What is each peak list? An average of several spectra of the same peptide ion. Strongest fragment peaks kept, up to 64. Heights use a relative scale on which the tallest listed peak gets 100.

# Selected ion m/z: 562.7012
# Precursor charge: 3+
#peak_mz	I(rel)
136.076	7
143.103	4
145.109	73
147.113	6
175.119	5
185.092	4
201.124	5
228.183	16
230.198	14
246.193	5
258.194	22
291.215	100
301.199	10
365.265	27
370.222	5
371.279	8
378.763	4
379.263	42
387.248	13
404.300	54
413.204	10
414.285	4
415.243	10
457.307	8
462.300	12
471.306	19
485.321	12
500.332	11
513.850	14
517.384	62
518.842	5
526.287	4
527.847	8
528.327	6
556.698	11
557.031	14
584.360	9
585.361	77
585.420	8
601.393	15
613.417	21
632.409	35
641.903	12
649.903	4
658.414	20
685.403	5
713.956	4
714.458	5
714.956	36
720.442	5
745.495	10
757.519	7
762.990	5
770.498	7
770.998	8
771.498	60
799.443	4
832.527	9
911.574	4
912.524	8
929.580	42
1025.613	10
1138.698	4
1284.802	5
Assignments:
mz,ion
291.215,y1
585.361,b8^2
145.109,whole tag
517.384,y3
404.300,y2
929.580,y7
379.263,b4^2
714.956,y10^2
632.409,y4
258.194,b1
658.414,y9^2
471.306,b6^2
601.393,y8^2
230.198,a1
557.031,p-NH3^3
387.248,internal NK[+144.1021]
485.321,b3
462.300,b6-H2O^2
641.903,b9^2
556.698,p-H2O^3
500.332,internal LNK[+144.1021]
413.204,internal PSLD
745.495,y5
832.527,y6
371.279,b2
527.847,b7^2
757.519,b4
518.842,b7-H2O^2
201.124,internal SL
526.287,internal PSLDL
911.574,y7-H2O
185.092,internal PS
649.903,y9-NH3^2
Peptide candidates:
- [+144.1021]-LLNK[+144.1021]PSLDLLK[+144.1021]: very high
Modifications: an iTRAQ 4-plex tag on the N-terminus, an iTRAQ 4-plex tag on K4 and an iTRAQ 4-plex tag on K11
Calculated monoisotopic mass: 1685.0817 Da
Explained intensity: 72%
Order taken from the database: none

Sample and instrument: Sample: Plasmodium falciparum. Fragmentation: HCD.